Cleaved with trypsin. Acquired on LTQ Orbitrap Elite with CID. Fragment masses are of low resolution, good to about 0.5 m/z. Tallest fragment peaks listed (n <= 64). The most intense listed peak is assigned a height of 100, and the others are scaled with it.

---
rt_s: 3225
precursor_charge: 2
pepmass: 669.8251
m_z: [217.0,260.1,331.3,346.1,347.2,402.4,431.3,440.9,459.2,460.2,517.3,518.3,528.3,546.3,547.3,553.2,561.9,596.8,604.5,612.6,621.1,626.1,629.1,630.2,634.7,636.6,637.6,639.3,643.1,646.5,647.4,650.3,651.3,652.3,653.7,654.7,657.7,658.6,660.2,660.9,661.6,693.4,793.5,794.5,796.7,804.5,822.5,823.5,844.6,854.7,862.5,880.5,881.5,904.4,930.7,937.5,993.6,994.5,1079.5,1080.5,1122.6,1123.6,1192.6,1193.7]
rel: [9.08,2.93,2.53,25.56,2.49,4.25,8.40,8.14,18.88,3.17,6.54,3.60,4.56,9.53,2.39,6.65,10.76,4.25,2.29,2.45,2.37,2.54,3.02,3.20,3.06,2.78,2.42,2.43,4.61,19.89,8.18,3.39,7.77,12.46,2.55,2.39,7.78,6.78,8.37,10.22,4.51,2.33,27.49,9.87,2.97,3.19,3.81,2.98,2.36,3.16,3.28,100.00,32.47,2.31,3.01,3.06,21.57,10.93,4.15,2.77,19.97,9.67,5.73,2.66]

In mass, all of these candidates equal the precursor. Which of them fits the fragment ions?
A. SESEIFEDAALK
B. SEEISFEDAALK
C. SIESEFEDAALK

It is B, SEEISFEDAALK. Matching the b and y ions to the spectrum gives 17 for A, 21 for B and 13 for C.

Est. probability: 0.99
Fragment annotation:
- b2, 217.0
- y2, 260.1
- y3, 331.3
- b3, 346.1
- y4, 402.4
- a4, 431.3
- y8++, 440.9
- b4, 459.2
- b4 iso1, 460.2
- y5, 517.3
- b5-H2O, 528.3
- b5, 546.3
- b5 iso1, 547.3
- y10++, 561.9
- y6, 646.5
- y6 iso1, 647.4
- p-H2O++, 660.9
- b6, 693.4
- y7, 793.5
- y7 iso1, 794.5
- b7-H2O, 804.5
- b7, 822.5
- y8-H2O, 862.5
- y8, 880.5
- y8 iso1, 881.5
- b8, 937.5
- y9, 993.6
- y9 iso1, 994.5
- b10, 1079.5
- b10 iso1, 1080.5
- y10, 1122.6
- y10 iso1, 1123.6
- b11, 1192.6
- b11 iso1, 1193.7